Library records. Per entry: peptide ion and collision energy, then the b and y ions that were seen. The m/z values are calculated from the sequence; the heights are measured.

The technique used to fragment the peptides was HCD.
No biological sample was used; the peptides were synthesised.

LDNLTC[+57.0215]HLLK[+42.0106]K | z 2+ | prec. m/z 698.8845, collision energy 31
(147.113, 37) y1|(229.118, 29) b2|(317.218, 61) y2|(343.161, 65) b3|(420.742, 4) y6^2+|
(430.302, 29) y3|(456.245, 10) b4|(471.266, 11) y7^2+|(484.237, 2) b8^2+|(527.807, 17) y8^2+|
(543.386, 22) y4|(557.293, 5) b5|(584.829, 64) y9^2+|(625.832, 3) b10^2+|(642.342, 43) y10^2+|
(680.445, 29) y5|(840.476, 46) y6|(854.383, 21) b7|(941.524, 100) y7|(967.467, 29) b8|
(1054.608, 22) y8|(1080.551, 28) b9|(1168.651, 15) y9|(1250.656, 14) b10|(1283.678, 10) y10

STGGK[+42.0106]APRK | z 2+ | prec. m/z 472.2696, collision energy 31
(147.113, 8) y1|(189.087, 29) b2|(303.214, 1) y2|(321.208, 4) y5^2+|(349.719, 15) y6^2+|
(378.230, 66) y7^2+|(400.267, 28) y3|(428.754, 34) y8^2+|(471.304, 31) y4|(473.235, 2) b5|
(641.409, 12) y5|(698.431, 21) y6|(755.452, 100) y7|(856.500, 2) y8

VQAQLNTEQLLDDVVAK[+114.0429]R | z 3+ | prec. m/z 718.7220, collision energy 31
(175.119, 20) y1|(228.134, 73) b2|(294.185, 2) y4^2+|(299.171, 18) b3|(343.719, 1) y5^2+|
(401.233, 2) y6^2+|(417.257, 15) y2|(427.230, 17) b4|(458.746, 2) y7^2+|(488.294, 57) y3|
(515.288, 4) y8^2+|(540.314, 15) b5|(571.830, 2) y9^2+|(587.362, 80) y4|(635.859, 3) y10^2+|
(654.357, 9) b6|(686.431, 29) y5|(700.381, 3) y11^2+|(750.904, 4) y12^2+|(755.405, 7) b7|
(801.458, 40) y6|(807.926, 7) y13^2+|(864.468, 10) y14^2+|(884.447, 8) b8|(916.485, 100) y7|
(928.497, 3) y15^2+|(964.016, 15) y16^2+|(1012.506, 22) b9|(1029.569, 58) y8|(1125.590, 11) b10|
(1142.653, 21) y9|(1270.711, 9) y10|(1399.754, 4) y11|(1468.728, 1) b13|(1500.802, 4) y12|
(1614.845, 2) y13|(1727.929, 1) y14

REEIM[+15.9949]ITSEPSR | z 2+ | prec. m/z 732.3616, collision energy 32
(286.151, 6) b2|(359.204, 100) y3|(415.194, 17) b3|(445.226, 2) b7^2+|(488.246, 3) y4|
(528.278, 6) b4|(553.263, 2) b9^2+|(575.278, 7) y5|(675.313, 4) b5|(676.326, 9) y6|
(788.397, 4) b6|(789.410, 10) y7|(889.445, 4) b7|(976.477, 3) b8|(1049.530, 5) y9|
(1105.519, 42) b9|(1178.572, 3) y10|(1289.604, 6) b11|(1307.615, 5) y11

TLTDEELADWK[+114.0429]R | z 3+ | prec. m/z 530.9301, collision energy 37
(175.119, 32) y1|(215.139, 32) b2|(316.187, 3) b3|(417.257, 23) y2|(431.214, 4) b4|
(560.256, 6) b5|(603.336, 78) y3|(718.363, 84) y4|(789.400, 100) y5|(902.484, 43) y6|
(1031.527, 16) y7|(1160.569, 9) y8|(1275.596, 5) y9

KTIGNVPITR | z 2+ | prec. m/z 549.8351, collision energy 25
(230.150, 29) b2|(486.303, 57) y4|(585.372, 14) y5|(613.367, 14) b6|(699.415, 14) y6|
(756.436, 71) y7|(869.520, 100) y8|(970.568, 100) y9

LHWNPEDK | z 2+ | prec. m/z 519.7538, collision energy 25
(147.113, 7) y1|(251.150, 97) b2|(262.140, 20) y2|(437.230, 13) b3|(463.212, 97) y7^2+|
(488.235, 22) y4|(551.273, 10) b4|(602.278, 15) y5|(777.368, 9) b6|(788.357, 100) y6|
(892.395, 5) b7|(925.416, 2) y7

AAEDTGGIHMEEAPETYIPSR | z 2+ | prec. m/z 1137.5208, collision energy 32
(175.119, 17) y1|(359.204, 100) y3|(472.288, 21) y4|(602.242, 22) b7|(635.351, 9) y5|
(715.326, 8) b8|(736.399, 29) y6|(780.362, 30) y13^2+|(852.385, 50) b9|(944.449, 29) y17^2+|
(962.494, 83) y8|(983.425, 24) b10|(1033.531, 49) y9|(1066.484, 7) y19^2+|(1112.468, 20) b11|
(1162.574, 32) y10|(1241.510, 22) b12|(1291.616, 49) y11|(1312.547, 33) b13|(1422.657, 43) y12|
(1559.716, 47) y13

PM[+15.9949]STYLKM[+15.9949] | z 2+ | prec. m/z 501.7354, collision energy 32
(166.053, 100) y1|(245.095, 66) b2|(294.148, 63) y2|(332.127, 21) b3|(407.232, 21) y3|
(433.175, 15) b4|(570.296, 15) y4|(596.238, 24) b5|(671.343, 10) y5|(709.323, 17) b6|
(758.375, 40) y6|(837.417, 10) b7|(905.411, 15) y7

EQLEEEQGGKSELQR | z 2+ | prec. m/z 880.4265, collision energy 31
(175.119, 29) y1|(258.108, 81) b2|(303.178, 13) y2|(371.193, 21) b3|(416.262, 25) y3|
(500.235, 10) b4|(501.770, 4) y9^2+|(545.304, 14) y4|(566.291, 10) y10^2+|(629.278, 12) b5|
(630.813, 24) y11^2+|(632.336, 47) y5|(695.334, 21) y12^2+|(751.876, 50) y13^2+|(758.320, 8) b6|
(760.431, 14) y6|(815.905, 12) y14^2+|(817.453, 27) y7|(874.474, 100) y8|(1002.533, 55) y9|
(1131.575, 52) y10|(1215.549, 2) b11|(1260.618, 55) y11|(1344.591, 4) b12|(1389.661, 42) y12|
(1502.745, 23) y13|(1585.734, 3) b14

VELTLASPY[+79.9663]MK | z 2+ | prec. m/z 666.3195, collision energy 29
(147.113, 5) y1|(229.118, 96) b2|(278.153, 2) y2|(342.202, 21) b3|(443.250, 20) b4|
(445.198, 3) y7^2+|(521.183, 5) y3|(552.264, 4) y9^2+|(556.334, 5) b5|(616.785, 2) y10^2+|
(618.236, 76) y4|(627.371, 3) b6|(705.268, 92) y5|(776.305, 100) y6|(889.389, 61) y7|
(990.437, 71) y8|(1103.521, 45) y9|(1232.563, 4) y10